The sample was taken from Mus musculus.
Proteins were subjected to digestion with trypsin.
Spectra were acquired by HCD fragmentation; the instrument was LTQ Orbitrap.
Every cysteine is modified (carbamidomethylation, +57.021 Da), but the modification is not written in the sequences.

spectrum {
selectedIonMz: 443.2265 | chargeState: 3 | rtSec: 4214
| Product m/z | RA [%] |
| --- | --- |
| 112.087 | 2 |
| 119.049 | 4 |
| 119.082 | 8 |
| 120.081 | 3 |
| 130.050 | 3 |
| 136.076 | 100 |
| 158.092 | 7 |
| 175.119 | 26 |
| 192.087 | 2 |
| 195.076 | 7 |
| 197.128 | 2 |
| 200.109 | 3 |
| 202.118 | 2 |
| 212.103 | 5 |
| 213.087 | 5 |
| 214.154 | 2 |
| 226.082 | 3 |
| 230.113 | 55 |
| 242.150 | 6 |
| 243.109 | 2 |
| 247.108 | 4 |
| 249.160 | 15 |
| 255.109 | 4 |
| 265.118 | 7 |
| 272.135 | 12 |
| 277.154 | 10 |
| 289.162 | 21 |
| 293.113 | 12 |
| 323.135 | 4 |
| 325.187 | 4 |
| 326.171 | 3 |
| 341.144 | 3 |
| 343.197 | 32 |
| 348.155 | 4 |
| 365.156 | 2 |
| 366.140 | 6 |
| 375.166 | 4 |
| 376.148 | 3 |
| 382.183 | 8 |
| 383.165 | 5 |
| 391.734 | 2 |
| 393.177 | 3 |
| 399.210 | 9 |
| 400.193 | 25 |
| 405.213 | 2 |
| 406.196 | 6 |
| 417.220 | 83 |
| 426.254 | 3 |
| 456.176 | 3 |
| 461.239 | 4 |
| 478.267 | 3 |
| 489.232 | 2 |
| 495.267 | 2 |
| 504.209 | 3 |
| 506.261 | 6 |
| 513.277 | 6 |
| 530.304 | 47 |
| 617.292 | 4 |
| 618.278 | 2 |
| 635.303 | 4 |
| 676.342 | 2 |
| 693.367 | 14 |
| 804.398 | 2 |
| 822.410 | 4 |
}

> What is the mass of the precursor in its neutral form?
Mass (neutral) 1326.658 Da, computed as (m/z − 1.00728) × 3.

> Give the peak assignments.
112.087 imm. R-17, 136.076 imm. Y, 158.092 y1-17, 175.119 y1, 202.118 a2, 212.103 b2-18, 213.087 b2-17, 214.154 internal-QL-28, 230.113 b2, 242.150 internal-QL, 243.109 internal-QN, 249.160 internal-LY-28, 265.118 internal-YE-28, 272.135 y2-17, 277.154 internal-LY, 289.162 y2, 293.113 internal-YE, 325.187 b3-18, 326.171 b3-17, 343.197 b3, 399.210 y3-18, 400.193 y3-17, 405.213 internal-QLY, 406.196 internal-LYE, 417.220 y3, 456.176 internal-YEY, 478.267 a4, 489.232 b4-17, 506.261 b4, 513.277 y4-17, 530.304 y4, 617.292 b5-18, 618.278 b5-17, 635.303 b5, 676.342 y5-17, 693.367 y5, 804.398 y6-18, 822.410 y6

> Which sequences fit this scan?
TQLYEYLQNR
P(correct): 99%

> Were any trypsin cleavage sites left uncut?
It has none.

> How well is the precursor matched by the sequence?
+0.6 ppm, based on a calculated m/z of 443.2262.

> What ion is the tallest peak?
Ion: imm. Y. m/z: 136.076. Corresponds to the immonium ion of tyrosine.